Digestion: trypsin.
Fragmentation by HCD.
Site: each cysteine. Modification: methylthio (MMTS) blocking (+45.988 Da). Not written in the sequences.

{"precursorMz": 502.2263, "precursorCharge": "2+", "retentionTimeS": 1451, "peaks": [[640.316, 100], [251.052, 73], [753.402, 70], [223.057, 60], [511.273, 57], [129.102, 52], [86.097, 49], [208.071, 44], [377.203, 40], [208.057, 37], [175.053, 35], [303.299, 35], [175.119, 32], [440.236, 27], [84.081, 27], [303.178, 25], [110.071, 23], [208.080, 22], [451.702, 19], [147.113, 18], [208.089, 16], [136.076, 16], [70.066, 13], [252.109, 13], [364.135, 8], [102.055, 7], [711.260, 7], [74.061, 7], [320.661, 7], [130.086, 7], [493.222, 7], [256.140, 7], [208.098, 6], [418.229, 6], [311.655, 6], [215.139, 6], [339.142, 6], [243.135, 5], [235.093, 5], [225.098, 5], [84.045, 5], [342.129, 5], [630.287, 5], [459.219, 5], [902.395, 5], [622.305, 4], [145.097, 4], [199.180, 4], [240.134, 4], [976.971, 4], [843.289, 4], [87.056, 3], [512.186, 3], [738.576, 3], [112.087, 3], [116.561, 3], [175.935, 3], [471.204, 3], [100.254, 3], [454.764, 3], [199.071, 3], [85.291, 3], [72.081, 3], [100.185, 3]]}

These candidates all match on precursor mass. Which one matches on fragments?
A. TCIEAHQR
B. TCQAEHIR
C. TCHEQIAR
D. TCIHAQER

It is A, TCIEAHQR.

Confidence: very high, 99%
Explained peaks:
74.061,a1
84.045,immonium E-H2O
86.097,immonium L/I
102.055,immonium E
110.071,immonium H
112.087,immonium R-NH3
175.119,y1
215.139,internal IE-CO
223.057,a2
243.135,internal IE
251.052,b2
256.140,y4^2+
303.178,y2
311.655,y5-H2O^2+
320.661,y5^2+
364.135,b3
377.203,y6^2+
440.236,y3
451.702,y7^2+
493.222,precursor-H2O^2+
511.273,y4
622.305,y5-H2O
640.316,y5
753.402,y6
902.395,y7